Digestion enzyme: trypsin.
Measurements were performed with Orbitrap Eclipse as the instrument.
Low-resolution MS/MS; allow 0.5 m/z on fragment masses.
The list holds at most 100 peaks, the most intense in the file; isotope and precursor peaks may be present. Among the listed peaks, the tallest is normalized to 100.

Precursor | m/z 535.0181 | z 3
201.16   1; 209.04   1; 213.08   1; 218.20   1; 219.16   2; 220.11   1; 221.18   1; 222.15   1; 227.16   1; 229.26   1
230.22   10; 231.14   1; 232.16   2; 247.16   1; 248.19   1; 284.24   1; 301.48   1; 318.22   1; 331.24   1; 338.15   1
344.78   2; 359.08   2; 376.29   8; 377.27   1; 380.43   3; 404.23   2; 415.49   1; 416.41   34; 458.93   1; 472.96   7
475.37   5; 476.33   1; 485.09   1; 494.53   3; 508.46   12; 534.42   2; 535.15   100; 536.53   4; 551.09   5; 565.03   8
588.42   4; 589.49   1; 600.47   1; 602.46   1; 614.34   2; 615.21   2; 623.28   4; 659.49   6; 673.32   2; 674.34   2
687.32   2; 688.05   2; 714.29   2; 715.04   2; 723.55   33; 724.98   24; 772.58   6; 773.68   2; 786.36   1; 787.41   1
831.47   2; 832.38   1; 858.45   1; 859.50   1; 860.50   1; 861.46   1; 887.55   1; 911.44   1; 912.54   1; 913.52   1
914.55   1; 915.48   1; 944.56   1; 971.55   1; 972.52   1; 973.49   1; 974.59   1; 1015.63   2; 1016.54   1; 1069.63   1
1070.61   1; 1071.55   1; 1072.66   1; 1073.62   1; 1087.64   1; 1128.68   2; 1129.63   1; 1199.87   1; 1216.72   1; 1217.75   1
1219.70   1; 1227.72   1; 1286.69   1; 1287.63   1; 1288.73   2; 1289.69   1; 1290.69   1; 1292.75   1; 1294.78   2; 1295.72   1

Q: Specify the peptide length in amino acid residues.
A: 8 residues.

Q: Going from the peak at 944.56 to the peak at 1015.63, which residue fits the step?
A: Between the peaks lies a gap of 71.07, matching alanine (A), for which the residue mass is 71.04.

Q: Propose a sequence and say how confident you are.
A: [TMT6plex]-EK[TMT6plex]DIALVK[TMT6plex]
Probability: 99%
Other contenders: none in contention

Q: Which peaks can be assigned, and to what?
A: 376.29: y1, 475.37: y2, 588.42: y3, 659.49: y4, 772.58: y5, 887.55: y6, 623.28: y7^2, 831.47: b3, 416.41: b3^2, 944.56: b4, 472.96: b4^2, 1015.63: b5, 508.46: b5^2, 1128.68: b6, 565.03: b6^2, 1227.72: b7, 331.24: a1, 377.27: y1 13C, 476.33: y2 13C, 589.49: y3 13C, 773.68: y5 13C, 832.38: b3 13C, 1016.54: b5 13C, 1129.63: b6 13C

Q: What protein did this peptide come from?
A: Transmembrane protease serine 4 (Tmprss4, Q8VCA5), residues 286 to 293.

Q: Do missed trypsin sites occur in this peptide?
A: 1, namely after K2.